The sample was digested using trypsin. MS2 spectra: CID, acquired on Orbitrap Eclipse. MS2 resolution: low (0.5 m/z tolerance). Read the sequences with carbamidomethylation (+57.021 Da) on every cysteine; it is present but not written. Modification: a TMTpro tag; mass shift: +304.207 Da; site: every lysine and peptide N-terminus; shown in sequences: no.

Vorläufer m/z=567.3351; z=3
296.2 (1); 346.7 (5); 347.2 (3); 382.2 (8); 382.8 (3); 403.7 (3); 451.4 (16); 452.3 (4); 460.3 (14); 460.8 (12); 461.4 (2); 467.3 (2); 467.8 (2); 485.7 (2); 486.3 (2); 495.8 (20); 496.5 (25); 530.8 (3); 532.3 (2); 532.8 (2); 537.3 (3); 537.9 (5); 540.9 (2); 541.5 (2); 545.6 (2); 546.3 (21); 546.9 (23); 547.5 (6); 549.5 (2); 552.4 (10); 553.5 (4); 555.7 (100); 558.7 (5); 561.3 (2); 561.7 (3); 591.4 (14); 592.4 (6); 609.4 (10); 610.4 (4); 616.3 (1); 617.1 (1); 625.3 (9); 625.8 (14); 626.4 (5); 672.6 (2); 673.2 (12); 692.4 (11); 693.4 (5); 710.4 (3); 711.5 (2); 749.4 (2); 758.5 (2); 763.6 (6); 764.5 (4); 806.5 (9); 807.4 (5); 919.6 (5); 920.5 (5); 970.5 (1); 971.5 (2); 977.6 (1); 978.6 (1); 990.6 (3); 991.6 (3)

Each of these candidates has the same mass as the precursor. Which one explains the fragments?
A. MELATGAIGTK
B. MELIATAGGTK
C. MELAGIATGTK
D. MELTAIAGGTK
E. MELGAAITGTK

Pick C, MELAGIATGTK. Counting the matched b and y ions gives 5 for A, 3 for B, 8 for C, 4 for D and 6 for E.

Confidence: high, 99%
Fragment annotation: y1 at 451.4, y2 at 552.4, y3 at 609.4, y4 at 710.4, b5 at 806.5, b5++ at 403.7, b6 at 919.6, b6++ at 460.3, b7 at 990.6, b7++ at 495.8, b8++ at 546.3, b10++ at 625.8, y3-H2O at 591.4, y4-H2O at 692.4, y1 iso1 at 452.3, y2 iso1 at 553.5, y3 iso1 at 610.4, y4 iso1 at 711.5, b5 iso1 at 807.4